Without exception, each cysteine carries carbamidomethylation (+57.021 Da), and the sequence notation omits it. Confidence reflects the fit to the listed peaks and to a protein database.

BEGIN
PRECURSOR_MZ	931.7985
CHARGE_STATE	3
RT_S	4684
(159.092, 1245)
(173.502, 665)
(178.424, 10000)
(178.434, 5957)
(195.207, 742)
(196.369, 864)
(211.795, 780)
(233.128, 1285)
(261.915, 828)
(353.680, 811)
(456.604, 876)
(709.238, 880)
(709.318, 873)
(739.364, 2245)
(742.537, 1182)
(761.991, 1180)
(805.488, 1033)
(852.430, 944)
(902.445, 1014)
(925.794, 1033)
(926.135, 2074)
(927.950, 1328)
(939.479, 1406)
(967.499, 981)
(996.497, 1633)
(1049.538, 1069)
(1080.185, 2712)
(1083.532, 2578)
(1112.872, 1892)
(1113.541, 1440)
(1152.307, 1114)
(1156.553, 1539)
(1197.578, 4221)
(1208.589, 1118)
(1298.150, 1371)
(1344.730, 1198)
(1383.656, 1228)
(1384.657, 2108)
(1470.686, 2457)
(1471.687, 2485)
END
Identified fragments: y7 739.364, y9 +SI 939.479, y10 +G 996.497, y11 +S 1083.532, y12 +N 1197.578, y13 +W 1383.656, y14 +S 1470.686, y22^2+ 1156.553, b9 967.499, b18^2+ 927.950, b5-17^2+ 233.128, b10-17 1049.538, precursor-18^3+ 925.794, precursor-17^3+ 926.135, imm W 159.092, y14 isotope 1471.687
Proposed peptides:
- QAPGKGLEWVSGISWNSGSIGYADSVK 90%
Molecular formula: C125H189N33O40 | Precursor mass error: -1.2 ppm | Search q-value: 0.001 | Protein: Immunoglobulin heavy variable 3-9 (IGHV3-9, P01782) | Protein positions: 58-84

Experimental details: Taxon: Homo sapiens. Experimental condition: material: synovial fluid, immunoprecipitated; clinical group: rheumatoid arthritis. Proteins were subjected to digestion with trypsin. Instrument = Orbitrap Fusion Lumos; fragmentation = HCD.